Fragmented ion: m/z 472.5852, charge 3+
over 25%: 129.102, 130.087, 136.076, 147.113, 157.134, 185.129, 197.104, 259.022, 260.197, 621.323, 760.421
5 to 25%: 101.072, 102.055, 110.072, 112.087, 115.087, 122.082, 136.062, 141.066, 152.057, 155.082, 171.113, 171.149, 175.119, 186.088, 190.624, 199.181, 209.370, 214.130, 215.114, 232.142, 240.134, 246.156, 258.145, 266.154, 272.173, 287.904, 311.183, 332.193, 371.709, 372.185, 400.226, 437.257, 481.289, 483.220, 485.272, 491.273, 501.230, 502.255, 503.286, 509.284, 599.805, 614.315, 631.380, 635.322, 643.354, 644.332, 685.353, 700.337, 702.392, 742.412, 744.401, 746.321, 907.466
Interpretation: GRPPTYTDRPGAK - 99%
Modifications: none
Molecular formula: C61H98N20O19
Backbone bonds with an ion: 7 of 12
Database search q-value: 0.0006
Ion assignments: 112.087 (immonium R-NH3) | 129.102 (y_1-H2O) | 130.087 (y_1-NH3) | 136.076 (immonium Y) | 147.113 (y_1) | 197.104 (b_2-NH3) | 214.130 (b_2) | 258.145 (y_3-NH3) | 311.183 (b_3) | 481.289 (a_5) | 491.273 (b_5-H2O) | 509.284 (b_5) | 599.805 (b_11++) | 635.322 (b_12++) | 643.354 (y_6) | 744.401 (y_7) | 907.466 (y_8)

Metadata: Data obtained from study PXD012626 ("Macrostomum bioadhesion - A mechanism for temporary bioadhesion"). Source organism: Macrostomum lignano. Experimental condition: strain: DV1. Digestion protease: trypsin. MS2 spectra: HCD, acquired on Q Exactive.